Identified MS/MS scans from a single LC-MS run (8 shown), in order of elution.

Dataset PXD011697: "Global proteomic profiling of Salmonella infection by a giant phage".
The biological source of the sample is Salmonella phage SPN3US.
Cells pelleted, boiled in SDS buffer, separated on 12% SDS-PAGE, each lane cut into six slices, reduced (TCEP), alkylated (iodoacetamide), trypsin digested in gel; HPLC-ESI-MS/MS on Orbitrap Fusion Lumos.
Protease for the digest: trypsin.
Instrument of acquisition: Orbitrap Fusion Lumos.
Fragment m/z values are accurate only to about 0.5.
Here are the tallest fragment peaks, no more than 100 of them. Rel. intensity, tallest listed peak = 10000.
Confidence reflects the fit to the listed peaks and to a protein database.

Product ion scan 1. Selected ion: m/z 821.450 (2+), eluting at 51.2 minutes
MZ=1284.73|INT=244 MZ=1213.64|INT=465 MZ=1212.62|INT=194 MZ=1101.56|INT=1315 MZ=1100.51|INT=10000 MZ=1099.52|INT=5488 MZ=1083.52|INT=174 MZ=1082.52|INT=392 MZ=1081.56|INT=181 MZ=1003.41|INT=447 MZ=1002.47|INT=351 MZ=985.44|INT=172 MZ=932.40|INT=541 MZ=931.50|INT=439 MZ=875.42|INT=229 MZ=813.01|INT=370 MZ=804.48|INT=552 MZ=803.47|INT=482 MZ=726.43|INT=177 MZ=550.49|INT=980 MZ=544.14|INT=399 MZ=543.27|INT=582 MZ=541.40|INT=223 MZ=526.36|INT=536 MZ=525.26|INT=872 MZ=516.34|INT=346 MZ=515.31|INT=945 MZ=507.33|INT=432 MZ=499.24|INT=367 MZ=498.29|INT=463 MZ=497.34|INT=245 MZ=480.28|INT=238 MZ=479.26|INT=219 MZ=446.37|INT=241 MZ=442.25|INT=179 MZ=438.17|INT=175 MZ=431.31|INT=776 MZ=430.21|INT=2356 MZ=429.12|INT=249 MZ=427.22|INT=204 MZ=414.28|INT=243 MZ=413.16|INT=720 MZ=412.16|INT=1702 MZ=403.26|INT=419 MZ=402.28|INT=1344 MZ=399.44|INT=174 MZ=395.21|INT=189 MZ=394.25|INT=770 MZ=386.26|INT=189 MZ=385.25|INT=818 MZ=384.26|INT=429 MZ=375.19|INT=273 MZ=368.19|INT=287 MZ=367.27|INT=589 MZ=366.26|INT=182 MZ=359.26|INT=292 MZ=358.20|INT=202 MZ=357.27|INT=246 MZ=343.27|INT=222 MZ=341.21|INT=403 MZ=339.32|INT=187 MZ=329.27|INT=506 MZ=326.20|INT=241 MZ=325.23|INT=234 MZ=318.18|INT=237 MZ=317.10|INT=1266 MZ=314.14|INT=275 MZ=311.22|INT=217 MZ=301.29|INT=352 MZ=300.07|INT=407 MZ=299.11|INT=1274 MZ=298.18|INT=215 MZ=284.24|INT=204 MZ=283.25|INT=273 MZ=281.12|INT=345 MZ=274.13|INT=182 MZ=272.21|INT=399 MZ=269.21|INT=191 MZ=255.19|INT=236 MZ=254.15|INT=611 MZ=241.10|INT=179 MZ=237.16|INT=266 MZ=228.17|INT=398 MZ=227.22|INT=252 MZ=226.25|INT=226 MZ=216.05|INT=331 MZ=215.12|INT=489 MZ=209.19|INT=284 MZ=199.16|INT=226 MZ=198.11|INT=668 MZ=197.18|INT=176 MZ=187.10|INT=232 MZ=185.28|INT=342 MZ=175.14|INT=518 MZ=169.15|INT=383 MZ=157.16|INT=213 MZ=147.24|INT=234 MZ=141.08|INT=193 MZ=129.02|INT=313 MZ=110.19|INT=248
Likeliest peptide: LTGSAIPAGAGTQAASLR - 99%
Marked peaks:
157.16,y1-H2O
175.14,y1
187.10,a2
215.12,b2
254.15,b3-H2O
272.21,b3
341.21,b4-H2O
357.27,y3-H2O
359.26,b4
375.19,y3
402.28,a5
412.16,b5-H2O
430.21,b5
431.31,b5 iso1
446.37,y4
515.31,a6
525.26,b6-H2O
543.27,b6
550.49,y12 2+
803.47,y8
931.50,y10
1002.47,y11
1081.56,y12-H2O
1082.52,y12-NH3
1083.52,y12-NH3 iso1
1099.52,y12

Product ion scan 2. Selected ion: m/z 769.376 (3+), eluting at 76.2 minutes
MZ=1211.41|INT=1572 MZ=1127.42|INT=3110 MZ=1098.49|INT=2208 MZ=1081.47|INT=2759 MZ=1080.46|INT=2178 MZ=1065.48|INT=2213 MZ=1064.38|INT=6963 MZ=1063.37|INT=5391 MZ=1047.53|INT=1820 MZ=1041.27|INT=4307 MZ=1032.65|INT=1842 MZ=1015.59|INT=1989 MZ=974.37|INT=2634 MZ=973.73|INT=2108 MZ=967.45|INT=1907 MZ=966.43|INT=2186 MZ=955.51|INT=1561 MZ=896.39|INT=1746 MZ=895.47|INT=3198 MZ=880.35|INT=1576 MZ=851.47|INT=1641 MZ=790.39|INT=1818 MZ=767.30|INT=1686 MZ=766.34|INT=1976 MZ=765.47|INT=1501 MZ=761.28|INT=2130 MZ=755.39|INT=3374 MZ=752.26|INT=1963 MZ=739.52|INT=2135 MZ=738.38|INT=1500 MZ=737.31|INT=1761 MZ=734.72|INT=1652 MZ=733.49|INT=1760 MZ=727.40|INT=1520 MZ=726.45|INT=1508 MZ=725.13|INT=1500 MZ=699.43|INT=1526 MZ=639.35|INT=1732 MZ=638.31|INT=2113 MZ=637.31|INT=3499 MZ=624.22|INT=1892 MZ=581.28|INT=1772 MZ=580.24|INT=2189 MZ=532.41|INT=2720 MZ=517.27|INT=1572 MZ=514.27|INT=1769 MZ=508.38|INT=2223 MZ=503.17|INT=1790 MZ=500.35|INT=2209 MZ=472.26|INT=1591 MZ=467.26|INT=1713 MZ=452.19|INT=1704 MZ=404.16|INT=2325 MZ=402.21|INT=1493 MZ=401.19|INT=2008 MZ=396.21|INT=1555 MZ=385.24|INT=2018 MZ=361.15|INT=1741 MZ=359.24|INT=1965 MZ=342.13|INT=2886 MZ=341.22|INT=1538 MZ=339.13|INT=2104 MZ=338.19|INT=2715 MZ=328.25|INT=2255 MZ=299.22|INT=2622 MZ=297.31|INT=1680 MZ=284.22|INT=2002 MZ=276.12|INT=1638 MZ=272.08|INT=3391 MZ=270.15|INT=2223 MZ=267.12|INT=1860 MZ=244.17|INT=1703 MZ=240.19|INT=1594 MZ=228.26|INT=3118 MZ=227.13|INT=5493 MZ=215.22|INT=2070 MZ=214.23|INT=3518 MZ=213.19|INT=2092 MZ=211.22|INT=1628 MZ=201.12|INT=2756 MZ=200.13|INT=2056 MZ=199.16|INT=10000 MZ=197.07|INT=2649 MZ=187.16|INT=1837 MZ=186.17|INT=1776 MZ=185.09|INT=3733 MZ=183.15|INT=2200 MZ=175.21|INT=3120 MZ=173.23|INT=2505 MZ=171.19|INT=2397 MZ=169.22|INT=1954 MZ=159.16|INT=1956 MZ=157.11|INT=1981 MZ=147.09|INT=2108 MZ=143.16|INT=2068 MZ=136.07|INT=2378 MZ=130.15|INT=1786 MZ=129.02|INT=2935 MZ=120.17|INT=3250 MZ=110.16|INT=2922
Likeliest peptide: VNM[Oxidation]GVAIEHEFPSIEGLEYR - 99%
Marked peaks:
110.16,immonium H
120.17,immonium F
136.07,immonium Y
157.11,y1-H2O
175.21,y1
197.07,b2-NH3
214.23,b2
338.19,y2
361.15,b3
401.19,b4-NH3
467.26,y3
517.27,b5
580.24,y4
637.31,y5
766.34,y6
895.47,y15 2+
966.43,y8
973.73,y17 2+
1063.37,y9

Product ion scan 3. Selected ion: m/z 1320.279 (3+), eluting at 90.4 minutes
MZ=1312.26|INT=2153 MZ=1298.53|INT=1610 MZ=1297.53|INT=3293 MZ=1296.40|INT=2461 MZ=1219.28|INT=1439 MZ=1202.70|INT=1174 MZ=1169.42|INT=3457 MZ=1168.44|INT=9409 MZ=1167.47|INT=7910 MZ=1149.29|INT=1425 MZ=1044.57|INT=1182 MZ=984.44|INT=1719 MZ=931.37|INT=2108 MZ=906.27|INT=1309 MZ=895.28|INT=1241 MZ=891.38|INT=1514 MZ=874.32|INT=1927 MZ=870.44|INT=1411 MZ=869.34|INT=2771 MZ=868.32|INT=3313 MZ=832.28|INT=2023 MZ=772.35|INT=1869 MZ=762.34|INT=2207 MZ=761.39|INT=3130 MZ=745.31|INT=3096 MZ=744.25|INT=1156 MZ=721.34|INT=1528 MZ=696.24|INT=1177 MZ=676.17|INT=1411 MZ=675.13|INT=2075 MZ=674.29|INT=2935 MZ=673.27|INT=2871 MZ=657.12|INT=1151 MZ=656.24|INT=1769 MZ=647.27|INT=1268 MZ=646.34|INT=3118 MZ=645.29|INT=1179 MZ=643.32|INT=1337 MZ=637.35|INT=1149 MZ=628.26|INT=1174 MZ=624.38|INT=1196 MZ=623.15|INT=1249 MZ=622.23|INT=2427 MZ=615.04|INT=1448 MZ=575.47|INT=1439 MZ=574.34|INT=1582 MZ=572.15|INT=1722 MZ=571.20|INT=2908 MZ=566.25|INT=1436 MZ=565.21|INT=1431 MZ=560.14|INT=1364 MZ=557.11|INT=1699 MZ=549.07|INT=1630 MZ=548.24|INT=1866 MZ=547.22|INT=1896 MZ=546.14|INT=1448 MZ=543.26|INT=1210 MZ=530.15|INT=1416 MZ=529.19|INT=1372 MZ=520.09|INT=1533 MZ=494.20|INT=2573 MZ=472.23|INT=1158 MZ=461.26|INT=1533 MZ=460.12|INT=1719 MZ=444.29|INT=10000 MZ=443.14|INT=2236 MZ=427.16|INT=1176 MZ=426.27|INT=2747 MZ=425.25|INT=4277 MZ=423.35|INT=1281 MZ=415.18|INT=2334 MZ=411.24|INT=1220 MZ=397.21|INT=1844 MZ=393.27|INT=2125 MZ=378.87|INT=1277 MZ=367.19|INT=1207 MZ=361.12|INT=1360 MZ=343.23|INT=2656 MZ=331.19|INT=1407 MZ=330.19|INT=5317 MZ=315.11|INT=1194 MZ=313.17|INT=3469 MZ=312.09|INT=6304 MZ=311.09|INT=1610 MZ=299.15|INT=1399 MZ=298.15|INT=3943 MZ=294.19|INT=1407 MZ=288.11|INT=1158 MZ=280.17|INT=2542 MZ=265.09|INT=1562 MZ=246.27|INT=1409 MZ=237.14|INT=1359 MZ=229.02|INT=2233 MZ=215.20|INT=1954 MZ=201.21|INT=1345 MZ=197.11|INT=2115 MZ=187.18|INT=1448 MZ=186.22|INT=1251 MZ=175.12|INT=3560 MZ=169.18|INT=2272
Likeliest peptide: EVTIQPGC[Carbamidomethyl]SSGQAC[Carbamidomethyl]ENALPVTYSNVEPSDFVQTFAR - 90%
Marked peaks:
175.12,y1
229.02,b2
312.09,b3-H2O or y5 2+
330.19,b3
361.12,y6 2+
393.27,y3
415.18,a4
443.14,b4
494.20,y4
543.26,a5
571.20,b5
622.23,y5
623.15,y5 iso1
721.34,y6
868.32,y7
1167.47,y10
1296.40,y11
1297.53,b13-H2O
1298.53,b13-H2O iso1

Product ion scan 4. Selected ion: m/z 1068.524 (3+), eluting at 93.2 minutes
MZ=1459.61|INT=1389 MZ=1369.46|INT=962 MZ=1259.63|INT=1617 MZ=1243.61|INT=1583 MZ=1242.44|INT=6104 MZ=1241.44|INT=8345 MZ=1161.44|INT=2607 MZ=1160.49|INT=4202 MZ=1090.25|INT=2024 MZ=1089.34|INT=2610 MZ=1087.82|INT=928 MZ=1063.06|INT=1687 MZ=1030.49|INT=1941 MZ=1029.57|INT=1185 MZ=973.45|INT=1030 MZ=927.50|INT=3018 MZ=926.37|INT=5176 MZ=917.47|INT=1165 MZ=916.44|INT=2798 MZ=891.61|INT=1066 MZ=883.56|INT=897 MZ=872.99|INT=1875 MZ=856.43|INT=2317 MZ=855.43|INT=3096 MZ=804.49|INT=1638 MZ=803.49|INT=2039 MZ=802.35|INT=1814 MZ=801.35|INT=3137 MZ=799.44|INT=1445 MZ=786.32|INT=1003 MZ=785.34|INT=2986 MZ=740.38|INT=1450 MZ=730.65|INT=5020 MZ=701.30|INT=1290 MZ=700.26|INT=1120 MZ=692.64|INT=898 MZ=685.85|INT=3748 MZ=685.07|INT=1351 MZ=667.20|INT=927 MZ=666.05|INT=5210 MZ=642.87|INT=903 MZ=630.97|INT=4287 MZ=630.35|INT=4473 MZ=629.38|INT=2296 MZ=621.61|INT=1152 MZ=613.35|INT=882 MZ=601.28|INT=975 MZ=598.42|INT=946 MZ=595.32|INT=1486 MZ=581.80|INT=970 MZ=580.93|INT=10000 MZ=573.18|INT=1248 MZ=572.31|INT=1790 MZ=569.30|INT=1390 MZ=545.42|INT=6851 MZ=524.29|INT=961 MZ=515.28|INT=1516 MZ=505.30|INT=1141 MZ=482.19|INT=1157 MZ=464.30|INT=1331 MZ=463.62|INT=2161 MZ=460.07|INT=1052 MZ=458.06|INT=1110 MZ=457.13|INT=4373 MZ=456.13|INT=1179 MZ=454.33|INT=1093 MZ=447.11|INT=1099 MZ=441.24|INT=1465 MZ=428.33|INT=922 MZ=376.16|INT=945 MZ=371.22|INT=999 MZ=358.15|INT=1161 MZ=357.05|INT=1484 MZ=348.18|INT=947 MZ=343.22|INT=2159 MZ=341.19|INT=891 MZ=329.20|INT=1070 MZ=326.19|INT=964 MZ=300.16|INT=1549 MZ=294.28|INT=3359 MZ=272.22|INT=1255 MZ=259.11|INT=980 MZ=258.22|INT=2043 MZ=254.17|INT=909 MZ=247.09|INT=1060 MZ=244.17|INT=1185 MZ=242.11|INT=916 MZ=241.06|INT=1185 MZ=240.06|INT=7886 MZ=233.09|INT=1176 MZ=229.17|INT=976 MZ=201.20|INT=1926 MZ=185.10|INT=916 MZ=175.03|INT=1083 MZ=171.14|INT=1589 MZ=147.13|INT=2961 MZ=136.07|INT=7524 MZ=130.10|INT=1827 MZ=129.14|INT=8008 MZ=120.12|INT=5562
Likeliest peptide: RGELIGNDAYAVAEFVEKPDIDTAGDYFK - 99%
Marked peaks:
120.12,immonium F
129.14,a1 or y1-H2O
136.07,immonium Y
147.13,y1
294.28,y2
326.19,b3-NH3
343.22,b3
456.13,b4
457.13,y3
458.06,y3 iso1
515.28,y9 2+
545.42,b10 2+
569.30,b5
572.31,y4
580.93,b11 2+
629.38,y5
630.35,b12 2+
666.05,b13 2+
700.26,y6
730.65,b14 2+
740.38,b7
799.44,y14 2+
801.35,y7
802.35,y7 iso1
855.43,b8
872.99,y15 2+
916.44,y8
917.47,y8 iso1
926.37,b9
927.50,b9 iso1
1029.57,y9
1030.49,b19 2+
1089.34,b10
1090.25,b10 iso1
1160.49,b11
1161.44,b11 iso1
1241.44,y11
1242.44,y11 iso1
1259.63,b12
1369.46,y12
1459.61,b14

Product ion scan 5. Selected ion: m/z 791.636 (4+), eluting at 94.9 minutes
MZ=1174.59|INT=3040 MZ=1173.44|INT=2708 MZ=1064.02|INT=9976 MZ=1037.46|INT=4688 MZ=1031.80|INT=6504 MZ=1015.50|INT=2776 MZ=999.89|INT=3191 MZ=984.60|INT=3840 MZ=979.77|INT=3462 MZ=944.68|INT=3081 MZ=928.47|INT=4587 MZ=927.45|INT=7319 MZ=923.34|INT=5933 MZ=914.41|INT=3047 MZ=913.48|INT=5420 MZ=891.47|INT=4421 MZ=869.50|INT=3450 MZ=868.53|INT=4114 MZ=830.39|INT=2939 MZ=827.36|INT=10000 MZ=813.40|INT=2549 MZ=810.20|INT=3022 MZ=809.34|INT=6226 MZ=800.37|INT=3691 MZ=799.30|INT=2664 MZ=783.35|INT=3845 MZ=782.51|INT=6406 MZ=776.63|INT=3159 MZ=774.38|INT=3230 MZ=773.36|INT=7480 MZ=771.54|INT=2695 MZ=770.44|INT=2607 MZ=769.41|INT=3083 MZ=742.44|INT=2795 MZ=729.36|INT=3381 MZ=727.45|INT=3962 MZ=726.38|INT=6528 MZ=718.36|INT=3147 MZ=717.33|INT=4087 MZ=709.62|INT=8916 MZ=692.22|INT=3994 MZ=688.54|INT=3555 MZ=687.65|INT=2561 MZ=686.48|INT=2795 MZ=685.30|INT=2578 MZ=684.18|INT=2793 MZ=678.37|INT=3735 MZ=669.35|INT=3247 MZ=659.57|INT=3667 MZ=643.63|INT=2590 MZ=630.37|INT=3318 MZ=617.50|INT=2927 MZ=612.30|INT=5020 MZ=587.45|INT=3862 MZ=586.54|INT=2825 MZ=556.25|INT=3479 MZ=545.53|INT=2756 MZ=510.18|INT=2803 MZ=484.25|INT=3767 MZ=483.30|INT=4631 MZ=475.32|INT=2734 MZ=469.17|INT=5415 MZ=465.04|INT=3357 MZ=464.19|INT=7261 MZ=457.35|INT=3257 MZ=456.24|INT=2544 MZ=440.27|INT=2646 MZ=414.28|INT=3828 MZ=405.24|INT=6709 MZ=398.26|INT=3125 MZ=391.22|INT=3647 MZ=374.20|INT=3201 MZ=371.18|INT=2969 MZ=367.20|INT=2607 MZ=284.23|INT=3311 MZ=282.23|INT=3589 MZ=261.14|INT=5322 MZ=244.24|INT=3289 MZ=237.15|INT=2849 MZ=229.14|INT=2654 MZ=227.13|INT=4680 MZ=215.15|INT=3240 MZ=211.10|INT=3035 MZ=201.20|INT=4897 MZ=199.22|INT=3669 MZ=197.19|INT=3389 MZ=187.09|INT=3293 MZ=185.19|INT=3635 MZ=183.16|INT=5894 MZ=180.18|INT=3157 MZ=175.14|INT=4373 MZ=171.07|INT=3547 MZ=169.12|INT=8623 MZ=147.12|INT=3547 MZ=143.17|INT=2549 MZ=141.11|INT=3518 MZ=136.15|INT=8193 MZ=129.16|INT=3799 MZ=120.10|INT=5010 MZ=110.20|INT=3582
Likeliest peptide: HVFVENTPLPAISDM[Oxidation]SIGHAM[Oxidation]DFFTNLK - 98%
Marked peaks:
120.10,immonium F
147.12,y1
237.15,b2
367.20,b3-NH3
374.20,y3
475.32,y4
483.30,b4
612.30,b5
726.38,b6
727.45,b6 iso1
769.41,y6
799.30,b22 3+
813.40,y14-H2O 2+ or y22 3+
827.36,b7
923.34,y16 2+
1015.50,y18 2+
1031.80,b19 2+
1037.46,b9
1064.02,y19 2+

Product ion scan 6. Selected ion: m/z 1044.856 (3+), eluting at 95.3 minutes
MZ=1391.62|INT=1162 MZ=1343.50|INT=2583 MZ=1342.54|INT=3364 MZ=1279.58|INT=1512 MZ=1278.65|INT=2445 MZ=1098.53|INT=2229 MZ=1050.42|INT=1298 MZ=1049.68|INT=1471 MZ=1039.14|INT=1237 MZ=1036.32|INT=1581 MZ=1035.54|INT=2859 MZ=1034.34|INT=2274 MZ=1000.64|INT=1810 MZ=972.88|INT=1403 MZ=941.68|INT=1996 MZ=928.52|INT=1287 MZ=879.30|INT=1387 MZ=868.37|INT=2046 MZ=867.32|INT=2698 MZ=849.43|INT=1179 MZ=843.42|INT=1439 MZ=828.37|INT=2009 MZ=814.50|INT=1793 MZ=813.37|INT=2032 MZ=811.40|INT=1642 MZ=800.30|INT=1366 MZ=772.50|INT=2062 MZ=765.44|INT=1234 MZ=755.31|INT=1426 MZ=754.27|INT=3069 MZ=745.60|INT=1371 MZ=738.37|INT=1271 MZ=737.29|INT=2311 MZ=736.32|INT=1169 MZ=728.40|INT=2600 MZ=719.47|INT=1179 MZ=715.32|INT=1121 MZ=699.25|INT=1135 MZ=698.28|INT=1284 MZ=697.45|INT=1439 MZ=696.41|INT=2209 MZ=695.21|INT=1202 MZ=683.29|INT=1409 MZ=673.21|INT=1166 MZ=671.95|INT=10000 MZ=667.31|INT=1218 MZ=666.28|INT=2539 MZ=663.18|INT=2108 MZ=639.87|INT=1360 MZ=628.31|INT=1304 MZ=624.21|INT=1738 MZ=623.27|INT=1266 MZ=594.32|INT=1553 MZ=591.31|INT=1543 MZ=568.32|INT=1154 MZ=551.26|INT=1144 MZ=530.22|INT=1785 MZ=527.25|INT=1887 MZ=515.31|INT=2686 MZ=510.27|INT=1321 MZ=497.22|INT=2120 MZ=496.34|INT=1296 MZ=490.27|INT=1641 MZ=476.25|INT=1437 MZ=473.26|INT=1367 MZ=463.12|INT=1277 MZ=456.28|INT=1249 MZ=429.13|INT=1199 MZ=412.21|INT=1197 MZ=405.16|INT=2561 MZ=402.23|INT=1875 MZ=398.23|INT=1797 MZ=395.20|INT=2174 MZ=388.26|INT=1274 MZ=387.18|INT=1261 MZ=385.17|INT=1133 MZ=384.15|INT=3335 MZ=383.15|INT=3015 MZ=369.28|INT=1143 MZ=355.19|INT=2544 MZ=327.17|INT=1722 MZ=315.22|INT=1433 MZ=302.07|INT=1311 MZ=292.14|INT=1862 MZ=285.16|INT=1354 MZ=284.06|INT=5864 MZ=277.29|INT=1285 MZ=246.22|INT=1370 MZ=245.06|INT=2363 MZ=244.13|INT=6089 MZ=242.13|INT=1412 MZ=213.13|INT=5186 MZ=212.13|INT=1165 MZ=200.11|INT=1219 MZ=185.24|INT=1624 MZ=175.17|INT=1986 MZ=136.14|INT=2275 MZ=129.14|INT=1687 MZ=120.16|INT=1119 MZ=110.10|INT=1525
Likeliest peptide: QYLYDAINAENPDAVLPM[Oxidation]GLDNAIIGTPK - 99%
Marked peaks:
136.14,immonium Y
244.13,y2
292.14,b2
327.17,y3-H2O
384.15,y4-H2O
387.18,b3-H2O
402.23,y4
405.16,b3
497.22,y5-H2O
515.31,y5
623.27,y12 2+
628.31,y6
671.95,y13 2+
683.29,b5
728.40,y14 2+
736.32,b6-H2O
737.29,b6-NH3
738.37,b6-NH3 iso1
754.27,b6
755.31,b6 iso1
813.37,y8 or y16 2+
867.32,b7
928.52,y9
1039.14,prec-H2O 3+
1098.53,y11
1342.54,y13
1343.50,y13 iso1

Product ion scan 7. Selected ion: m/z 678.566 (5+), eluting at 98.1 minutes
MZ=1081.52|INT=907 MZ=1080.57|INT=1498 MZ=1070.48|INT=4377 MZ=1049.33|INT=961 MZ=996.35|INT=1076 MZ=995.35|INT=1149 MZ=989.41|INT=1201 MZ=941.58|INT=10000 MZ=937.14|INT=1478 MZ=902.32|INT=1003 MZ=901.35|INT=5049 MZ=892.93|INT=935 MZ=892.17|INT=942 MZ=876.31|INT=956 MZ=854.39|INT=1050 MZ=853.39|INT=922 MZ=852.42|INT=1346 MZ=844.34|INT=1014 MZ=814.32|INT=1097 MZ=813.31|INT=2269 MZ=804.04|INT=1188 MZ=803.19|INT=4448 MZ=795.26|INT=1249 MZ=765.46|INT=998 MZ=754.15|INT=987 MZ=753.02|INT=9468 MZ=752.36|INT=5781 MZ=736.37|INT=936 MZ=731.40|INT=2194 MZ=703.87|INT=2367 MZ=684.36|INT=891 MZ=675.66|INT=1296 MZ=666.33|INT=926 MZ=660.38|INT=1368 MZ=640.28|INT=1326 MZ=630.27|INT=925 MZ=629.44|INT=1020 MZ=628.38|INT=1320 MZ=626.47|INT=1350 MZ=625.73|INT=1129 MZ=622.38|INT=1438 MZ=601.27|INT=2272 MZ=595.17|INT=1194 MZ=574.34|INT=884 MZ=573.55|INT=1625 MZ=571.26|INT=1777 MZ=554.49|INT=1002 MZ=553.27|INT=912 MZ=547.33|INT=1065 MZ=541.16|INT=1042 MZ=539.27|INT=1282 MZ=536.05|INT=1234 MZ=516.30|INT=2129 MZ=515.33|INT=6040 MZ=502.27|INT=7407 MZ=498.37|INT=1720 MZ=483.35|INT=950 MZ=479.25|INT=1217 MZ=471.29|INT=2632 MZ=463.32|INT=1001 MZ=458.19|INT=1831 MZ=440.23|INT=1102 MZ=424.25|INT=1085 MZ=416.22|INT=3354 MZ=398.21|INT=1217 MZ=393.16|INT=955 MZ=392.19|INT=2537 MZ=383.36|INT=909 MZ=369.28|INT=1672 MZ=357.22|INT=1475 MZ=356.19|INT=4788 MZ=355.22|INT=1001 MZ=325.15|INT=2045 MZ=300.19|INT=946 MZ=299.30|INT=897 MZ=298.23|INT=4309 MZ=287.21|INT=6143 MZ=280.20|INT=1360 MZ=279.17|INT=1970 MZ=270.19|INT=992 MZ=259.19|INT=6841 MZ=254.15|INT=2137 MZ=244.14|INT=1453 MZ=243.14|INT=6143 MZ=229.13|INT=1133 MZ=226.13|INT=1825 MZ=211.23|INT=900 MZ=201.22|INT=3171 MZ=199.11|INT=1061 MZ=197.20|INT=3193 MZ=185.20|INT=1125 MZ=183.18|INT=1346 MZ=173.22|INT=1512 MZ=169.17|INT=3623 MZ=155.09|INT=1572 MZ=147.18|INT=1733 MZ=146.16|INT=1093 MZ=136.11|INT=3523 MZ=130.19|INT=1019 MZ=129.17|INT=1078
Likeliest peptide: NQLPSGSELSLYDIAPVTPGVAVDLSHIPTAVK - 99%
Marked peaks:
136.11,immonium Y
147.18,y1
226.13,b2-NH3
243.14,b2
356.19,b3
357.22,b3 iso1
515.33,y5
516.30,y5 iso1
628.38,y6
666.33,b7-H2O
684.36,b7
752.36,y15 2+
765.46,y7
803.19,y16 2+
813.31,b8
814.32,b8 iso1
852.42,y8 or y17 2+
901.35,y18 2+
1070.48,b21 2+
1080.57,y10
1081.52,y10 iso1

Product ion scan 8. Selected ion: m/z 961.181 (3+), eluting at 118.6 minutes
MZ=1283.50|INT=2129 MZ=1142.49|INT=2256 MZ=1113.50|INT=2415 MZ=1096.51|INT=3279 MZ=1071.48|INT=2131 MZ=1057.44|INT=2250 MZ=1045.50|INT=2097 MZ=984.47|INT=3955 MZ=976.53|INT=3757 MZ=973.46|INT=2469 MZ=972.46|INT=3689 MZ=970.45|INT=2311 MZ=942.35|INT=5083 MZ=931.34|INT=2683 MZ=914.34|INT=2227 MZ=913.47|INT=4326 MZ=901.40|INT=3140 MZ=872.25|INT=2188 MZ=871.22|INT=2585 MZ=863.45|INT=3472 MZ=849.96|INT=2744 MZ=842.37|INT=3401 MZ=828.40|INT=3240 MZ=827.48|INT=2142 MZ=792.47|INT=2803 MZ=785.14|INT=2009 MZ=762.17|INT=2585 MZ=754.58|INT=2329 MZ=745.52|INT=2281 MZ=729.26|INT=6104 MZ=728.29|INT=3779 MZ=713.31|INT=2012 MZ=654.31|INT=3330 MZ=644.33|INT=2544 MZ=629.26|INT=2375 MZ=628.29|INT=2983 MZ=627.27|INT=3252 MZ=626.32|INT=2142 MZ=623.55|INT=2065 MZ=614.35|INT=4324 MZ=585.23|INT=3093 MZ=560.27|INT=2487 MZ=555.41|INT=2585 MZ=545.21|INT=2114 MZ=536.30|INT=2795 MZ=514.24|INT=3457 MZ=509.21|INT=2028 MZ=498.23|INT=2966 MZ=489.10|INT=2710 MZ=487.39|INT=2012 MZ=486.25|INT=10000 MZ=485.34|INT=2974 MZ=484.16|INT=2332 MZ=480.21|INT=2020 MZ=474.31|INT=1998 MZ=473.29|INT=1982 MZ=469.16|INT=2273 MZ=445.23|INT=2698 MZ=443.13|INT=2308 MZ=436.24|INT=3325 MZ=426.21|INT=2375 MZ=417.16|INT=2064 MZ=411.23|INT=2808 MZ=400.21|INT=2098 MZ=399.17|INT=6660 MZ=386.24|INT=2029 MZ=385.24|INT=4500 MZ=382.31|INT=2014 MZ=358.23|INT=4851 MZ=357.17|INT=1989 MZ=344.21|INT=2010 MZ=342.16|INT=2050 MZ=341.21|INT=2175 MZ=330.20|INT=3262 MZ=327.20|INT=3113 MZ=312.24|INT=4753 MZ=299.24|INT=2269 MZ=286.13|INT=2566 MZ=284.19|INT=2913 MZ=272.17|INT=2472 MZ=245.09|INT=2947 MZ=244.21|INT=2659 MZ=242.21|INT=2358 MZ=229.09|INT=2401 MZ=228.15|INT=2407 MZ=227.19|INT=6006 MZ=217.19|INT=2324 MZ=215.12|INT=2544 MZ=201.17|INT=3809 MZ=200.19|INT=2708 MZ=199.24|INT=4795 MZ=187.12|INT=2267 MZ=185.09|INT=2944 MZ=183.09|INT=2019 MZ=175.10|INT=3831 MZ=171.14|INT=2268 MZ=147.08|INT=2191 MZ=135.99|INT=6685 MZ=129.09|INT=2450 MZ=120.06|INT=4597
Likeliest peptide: LPFISDDLAVAISQQGLEAALDQPLTR - 99%
Marked peaks:
120.06,immonium F
175.10,y1
183.09,a2
330.20,a3
358.23,b3
486.25,y4
487.39,y4 iso1
614.35,y5
729.26,y6
828.40,b16 2+
842.37,y7
901.40,b8
913.47,y8
914.34,y8 iso1
972.46,b9
973.46,b9 iso1
984.47,y9
1071.48,b10
1113.50,y10
1142.49,b11